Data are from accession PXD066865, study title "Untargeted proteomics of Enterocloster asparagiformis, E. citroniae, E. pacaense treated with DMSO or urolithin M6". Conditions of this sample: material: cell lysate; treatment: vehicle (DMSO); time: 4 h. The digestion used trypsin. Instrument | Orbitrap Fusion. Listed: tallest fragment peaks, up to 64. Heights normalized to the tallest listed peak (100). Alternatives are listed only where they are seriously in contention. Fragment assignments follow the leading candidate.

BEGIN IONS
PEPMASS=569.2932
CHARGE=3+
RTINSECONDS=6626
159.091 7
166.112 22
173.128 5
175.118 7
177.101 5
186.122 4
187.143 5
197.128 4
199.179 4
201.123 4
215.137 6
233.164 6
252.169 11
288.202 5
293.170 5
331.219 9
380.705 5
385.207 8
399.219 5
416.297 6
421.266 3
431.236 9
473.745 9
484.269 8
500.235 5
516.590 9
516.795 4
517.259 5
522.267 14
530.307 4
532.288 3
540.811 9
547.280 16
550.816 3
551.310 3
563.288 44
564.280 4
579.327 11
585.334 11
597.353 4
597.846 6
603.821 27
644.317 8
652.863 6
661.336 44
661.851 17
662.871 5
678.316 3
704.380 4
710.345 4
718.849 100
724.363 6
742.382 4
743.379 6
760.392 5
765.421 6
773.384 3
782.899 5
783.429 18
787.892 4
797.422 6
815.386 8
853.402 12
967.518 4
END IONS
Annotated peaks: 159.091 (imm. W) | 166.112 (y2++) | 175.118 (y1) | 252.169 (b2-H2O) | 331.219 (y2) | 385.207 (b3) | 500.235 (b4) | 522.267 (y13+++) | 547.280 (y9++) | 563.288 (p-H2O+++) | 603.821 (y10++) | 644.317 (y6-NH3) | 661.336 (y6) | 718.849 (y12++) | 742.382 (b6-H2O) | 743.379 (y7-NH3) | 760.392 (b6) | 782.899 (y13++)
Sequence: [Formyl]-IKDDLFWVGGTDRR (85%)
PTMs: formylation on the N-terminus
Precursor error: -0.4 ppm
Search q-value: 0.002
Stretches of unproven order: W7-V8, G9-D12